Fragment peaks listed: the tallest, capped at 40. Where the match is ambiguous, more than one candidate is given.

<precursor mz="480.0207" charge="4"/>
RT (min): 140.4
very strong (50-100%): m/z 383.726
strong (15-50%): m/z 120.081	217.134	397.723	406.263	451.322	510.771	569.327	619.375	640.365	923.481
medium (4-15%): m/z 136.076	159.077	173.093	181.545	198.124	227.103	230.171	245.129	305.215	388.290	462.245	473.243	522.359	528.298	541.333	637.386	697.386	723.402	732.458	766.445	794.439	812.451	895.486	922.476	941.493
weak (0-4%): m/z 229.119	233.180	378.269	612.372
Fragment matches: none
Possible peptides: unassigned

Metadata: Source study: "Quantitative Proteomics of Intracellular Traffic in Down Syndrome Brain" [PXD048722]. Organism(s): Mus musculus. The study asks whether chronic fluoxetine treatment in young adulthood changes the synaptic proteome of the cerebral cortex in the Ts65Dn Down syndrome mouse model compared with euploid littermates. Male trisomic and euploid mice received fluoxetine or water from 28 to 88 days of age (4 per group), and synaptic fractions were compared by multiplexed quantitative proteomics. Sample details: strain: Ts65Dn x B6C3F1 offspring; material: cerebral cortex synaptic fraction; extract: Triton-insoluble synaptic fraction. Enzymatic digestion was performed using trypsin. Recorded on Orbitrap Fusion.